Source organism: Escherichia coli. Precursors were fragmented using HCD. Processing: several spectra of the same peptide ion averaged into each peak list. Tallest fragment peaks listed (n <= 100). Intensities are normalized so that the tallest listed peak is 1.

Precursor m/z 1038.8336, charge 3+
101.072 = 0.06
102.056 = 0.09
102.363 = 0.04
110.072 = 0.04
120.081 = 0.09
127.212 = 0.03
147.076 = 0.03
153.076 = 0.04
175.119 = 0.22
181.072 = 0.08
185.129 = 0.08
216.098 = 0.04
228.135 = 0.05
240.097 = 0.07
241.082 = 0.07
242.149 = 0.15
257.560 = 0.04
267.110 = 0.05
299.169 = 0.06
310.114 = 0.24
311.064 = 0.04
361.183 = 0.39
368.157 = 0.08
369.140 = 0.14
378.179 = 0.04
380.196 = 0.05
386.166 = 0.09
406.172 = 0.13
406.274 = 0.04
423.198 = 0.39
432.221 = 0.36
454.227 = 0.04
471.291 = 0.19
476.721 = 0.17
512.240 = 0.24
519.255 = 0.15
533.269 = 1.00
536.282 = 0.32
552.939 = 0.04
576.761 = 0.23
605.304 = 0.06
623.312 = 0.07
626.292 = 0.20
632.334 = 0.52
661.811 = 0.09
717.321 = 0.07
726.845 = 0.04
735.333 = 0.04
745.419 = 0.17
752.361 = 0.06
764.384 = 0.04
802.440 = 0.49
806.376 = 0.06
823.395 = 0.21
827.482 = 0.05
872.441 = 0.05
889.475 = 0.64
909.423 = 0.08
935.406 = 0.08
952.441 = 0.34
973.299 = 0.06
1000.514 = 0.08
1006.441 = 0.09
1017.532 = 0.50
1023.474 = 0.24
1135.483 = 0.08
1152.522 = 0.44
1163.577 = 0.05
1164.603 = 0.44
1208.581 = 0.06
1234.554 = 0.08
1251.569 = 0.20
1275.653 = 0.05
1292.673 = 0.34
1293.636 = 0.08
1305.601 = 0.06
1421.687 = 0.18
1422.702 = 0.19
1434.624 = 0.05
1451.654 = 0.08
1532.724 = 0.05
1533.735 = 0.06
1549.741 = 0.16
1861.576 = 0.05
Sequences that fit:
1. HEIISE[+43.9898]AEAEVAEIQEQFQSGLVTAGER [weak]
2. HE[+43.9898]IISEAEAEVAEIQEQFQSGLVTAGER [weak]
Localization is not certain.
Protein: DNA-directed RNA polymerase subunit beta' (rpoC, P0A8T7)
Assigned peaks (first sequence): 533.269 is y5, 889.475 is y9, 632.334 is y6, 1017.532 is y10, 802.440 is y8, 1164.603 is y11, 361.183 is y3, 432.221 is y4, 1292.673 is y12, 175.119 is y1, 1422.702 is y13 isotope, 1421.687 is y13, 745.419 is y7, 1549.741 is y14, 242.149 is int. IQ, 102.056 is E immonium, 1006.441 is b9-H2O, 386.166 is int. QEQ, 120.081 is F immonium, 368.157 is int. QEQ-H2O, 1234.554 is b11-H2O, 1135.483 is b10-H2O, 935.406 is b8-H2O, 1000.514 is y10-NH3, 806.376 is b7-H2O, 1305.601 is b12-H2O, 101.072 is Q immonium, 1533.735 is y14-NH3 isotope, 1532.724 is y14-NH3, 872.441 is y9-NH3, 380.196 is b3, 1434.624 is b13-H2O, 267.110 is b2, 735.333 is b6-H2O, 110.072 is H immonium, 216.098 is int. QS